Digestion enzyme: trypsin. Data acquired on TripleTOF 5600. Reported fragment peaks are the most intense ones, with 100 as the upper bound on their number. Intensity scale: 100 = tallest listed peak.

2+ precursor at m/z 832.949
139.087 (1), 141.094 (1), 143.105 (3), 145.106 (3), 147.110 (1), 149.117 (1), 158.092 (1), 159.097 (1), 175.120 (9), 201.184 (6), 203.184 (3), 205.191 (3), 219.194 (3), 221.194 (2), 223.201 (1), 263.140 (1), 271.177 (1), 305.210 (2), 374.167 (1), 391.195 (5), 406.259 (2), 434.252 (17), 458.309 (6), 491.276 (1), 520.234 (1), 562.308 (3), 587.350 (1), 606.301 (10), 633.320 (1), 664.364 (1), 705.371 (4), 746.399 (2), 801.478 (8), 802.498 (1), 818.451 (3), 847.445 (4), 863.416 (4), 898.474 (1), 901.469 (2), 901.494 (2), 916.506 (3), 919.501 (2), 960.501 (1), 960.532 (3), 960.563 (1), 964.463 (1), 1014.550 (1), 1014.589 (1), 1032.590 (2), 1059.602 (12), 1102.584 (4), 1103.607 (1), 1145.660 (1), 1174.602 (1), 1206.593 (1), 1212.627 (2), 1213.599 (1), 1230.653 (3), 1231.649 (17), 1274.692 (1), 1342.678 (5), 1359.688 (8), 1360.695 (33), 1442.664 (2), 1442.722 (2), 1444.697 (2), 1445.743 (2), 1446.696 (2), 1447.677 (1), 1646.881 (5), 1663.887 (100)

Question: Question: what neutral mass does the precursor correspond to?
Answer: The calculation (m/z − 1.00728) × 2 returns 1663.883 Da.

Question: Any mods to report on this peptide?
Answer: Yes, the peptide carries an iTRAQ 8-plex tag on the N-terminus.

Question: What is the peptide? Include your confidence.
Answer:
1) (+304.21)-EGDVLTLLESER (prob. 99%)

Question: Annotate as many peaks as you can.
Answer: y1 (175.12); y3 (391.20); y4 (520.23); y5 (633.32); y6 (746.40); y7 (847.45); y8 (960.53); y9 (1059.60); y11 (1231.65); b1 (434.25); b2 (491.28); b3 (606.30); b4 (705.37); b5 (818.45); b6 (919.50); b7 (1032.59); b8 (1145.66); b9 (1274.69); y1-17 (158.09); y3-17 (374.17); b6-18 (901.49); b7-18 (1014.59); a1 (406.26); whole tag (305.21)

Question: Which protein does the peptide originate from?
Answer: Small ribosomal subunit protein eS28 (RND2, A0ABI8ASW5), residues 212 to 223.